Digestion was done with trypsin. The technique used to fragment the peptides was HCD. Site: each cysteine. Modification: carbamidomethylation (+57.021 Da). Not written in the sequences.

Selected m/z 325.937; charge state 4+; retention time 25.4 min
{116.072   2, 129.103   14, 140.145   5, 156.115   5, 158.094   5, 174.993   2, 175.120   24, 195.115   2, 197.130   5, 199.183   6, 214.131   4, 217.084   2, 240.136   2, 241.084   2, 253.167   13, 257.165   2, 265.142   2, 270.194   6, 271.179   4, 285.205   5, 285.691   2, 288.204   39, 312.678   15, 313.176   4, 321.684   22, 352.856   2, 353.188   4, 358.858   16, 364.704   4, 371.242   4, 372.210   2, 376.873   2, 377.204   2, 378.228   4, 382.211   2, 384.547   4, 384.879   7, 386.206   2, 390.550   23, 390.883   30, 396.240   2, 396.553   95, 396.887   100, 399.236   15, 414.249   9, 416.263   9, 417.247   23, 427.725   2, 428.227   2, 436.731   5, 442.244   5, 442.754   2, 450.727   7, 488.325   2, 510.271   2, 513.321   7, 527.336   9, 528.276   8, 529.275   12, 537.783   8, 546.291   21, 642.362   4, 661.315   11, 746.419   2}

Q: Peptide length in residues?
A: Its length is 10 residues.

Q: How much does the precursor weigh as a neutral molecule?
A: The m/z less the proton mass (1.00728), all multiplied by 4, is 1299.719 Da.

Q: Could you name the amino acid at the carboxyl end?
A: Arginine, written R.

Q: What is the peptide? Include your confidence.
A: LIREKDEELR, 0.99

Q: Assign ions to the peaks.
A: 158.094 = y1-NH3, 175.120 = y1, 199.183 = a2, 270.194 = y2-H2O, 271.179 = y2-NH3, 288.204 = y2, 321.684 = precursor-NH3++++, 358.858 = y8+++, 378.228 = b6++, 386.206 = y6-H2O++, 396.240 = REK-H2O internal, 396.553 = y9+++, 396.887 = y9+++ 13C, 399.236 = y3-H2O, 414.249 = REK internal, 417.247 = y3, 450.727 = y7-H2O++, 527.336 = IREK internal, 528.276 = y4-H2O, 529.275 = y8-NH3++, 537.783 = y8++, 546.291 = y4, 661.315 = y5

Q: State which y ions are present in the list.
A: y1, y2, y3, y4, y5, y8 and y9.

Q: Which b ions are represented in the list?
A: b6.

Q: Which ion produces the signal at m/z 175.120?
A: m/z 175.120, ion y1, the last residue (R), charge 1+.